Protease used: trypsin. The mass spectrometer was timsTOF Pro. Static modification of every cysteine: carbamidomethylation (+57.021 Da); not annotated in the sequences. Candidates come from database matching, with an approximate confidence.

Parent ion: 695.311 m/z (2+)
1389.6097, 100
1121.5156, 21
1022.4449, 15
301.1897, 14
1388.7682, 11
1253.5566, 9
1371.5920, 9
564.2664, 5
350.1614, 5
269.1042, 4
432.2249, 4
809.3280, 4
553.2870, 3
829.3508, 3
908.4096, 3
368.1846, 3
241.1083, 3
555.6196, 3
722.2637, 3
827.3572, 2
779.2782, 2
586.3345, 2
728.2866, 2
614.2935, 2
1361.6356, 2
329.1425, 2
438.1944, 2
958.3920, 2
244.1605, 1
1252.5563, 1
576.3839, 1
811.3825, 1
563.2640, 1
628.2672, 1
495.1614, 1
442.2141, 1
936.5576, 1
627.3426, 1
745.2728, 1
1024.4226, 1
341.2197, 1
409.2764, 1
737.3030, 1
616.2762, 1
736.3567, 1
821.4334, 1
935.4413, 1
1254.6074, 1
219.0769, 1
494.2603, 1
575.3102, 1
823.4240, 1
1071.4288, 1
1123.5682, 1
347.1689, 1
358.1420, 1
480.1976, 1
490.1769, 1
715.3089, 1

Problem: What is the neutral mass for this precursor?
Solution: 1388.607 Da, from (m/z − 1.00728) × 2.

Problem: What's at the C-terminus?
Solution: It is lysine (K).

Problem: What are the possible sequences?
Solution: {"HMVNVDMMMGPK": "99%"}

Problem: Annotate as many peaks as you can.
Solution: 301.1897 y3 | 432.2249 y4 | 563.2640 y5 | 809.3280 y7 | 908.4096 y8 | 1022.4449 y9 | 1121.5156 y10 | 1252.5563 y11 | 269.1042 b2 | 827.3572 b7 | 958.3920 b8 | 350.1614 b3-H2O | 564.2664 b5-NH3 | 1071.4288 b9-H2O | 241.1083 a2 | 1389.6097 precursor | 329.1425 int(NVD)

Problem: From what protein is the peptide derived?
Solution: Serpin domain-containing protein (A0A8C7QH58, Oncorhynchus mykiss), residues 333 to 344 (not unique: other genes encoding it, 8).